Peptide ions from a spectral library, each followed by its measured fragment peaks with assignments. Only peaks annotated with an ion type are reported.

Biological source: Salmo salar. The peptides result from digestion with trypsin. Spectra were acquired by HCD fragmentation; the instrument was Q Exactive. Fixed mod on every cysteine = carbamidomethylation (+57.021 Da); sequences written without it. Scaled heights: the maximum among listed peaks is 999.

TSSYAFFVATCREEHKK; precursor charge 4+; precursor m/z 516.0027
147.11 185 y1
161.09 213 a2
191.12 101 AF-28 internal
219.11 100 AF internal
258.11 110 b3-18
266.16 166 HK internal
275.21 339 y2
322.14 108 SYA internal
412.27 116 y3
492.21 170 b5-18
510.22 135 b5
544.27 218 y8^2
570.78 142 y9-18^2
579.79 999 y9^2
629.32 751 y10^2
702.86 219 y11^2
811.91 138 y13^2
1158.58 175 y9
Match confidence: 99%

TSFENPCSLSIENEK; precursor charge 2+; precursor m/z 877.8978
129.10 455 y1-18
147.11 76 y1
171.08 145 b2-18
201.12 74 SL internal
258.09 152 PC internal
277.12 441 FE internal
318.15 279 b3-18
345.12 139 PCS internal
390.20 134 y3
391.16 95 FEN internal
465.20 116 b4
501.23 107 y4-18
519.24 320 y4
588.79 168 y10^2
589.29 185 y10^2 13C
719.36 467 y6
832.44 113 y7
919.47 152 y8
1079.52 122 y9
1158.55 129 y10-18
1176.56 999 y10
1290.61 124 y11
Match confidence: 99%

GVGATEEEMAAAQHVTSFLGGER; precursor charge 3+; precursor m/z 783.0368
175.12 192 y1
203.10 128 TE-28 internal
212.10 115 GAT-18 internal
214.12 568 b3
230.11 146 GAT internal
231.10 170 TE internal
241.08 156 EE-18 internal
257.16 164 a4
259.09 131 EE internal
285.16 103 b4
418.21 198 y4
531.29 133 y5
678.36 155 y6
686.85 108 y13^2
722.37 193 y14^2
765.39 245 y7
787.89 147 y15^2
852.41 139 y16^2
866.44 999 y8
908.42 120 y17-17^2
916.93 102 y17^2
917.44 216 y17^2 13C
965.50 576 y9
981.46 109 y18^2
1031.98 128 y19^2
1032.49 202 y19^2 13C
1096.01 111 y21^2
1102.56 512 y10
1230.63 291 y11
1301.65 318 y12
1372.70 243 y13
1443.73 119 y14
1444.74 152 y14 13C
Match confidence: 99%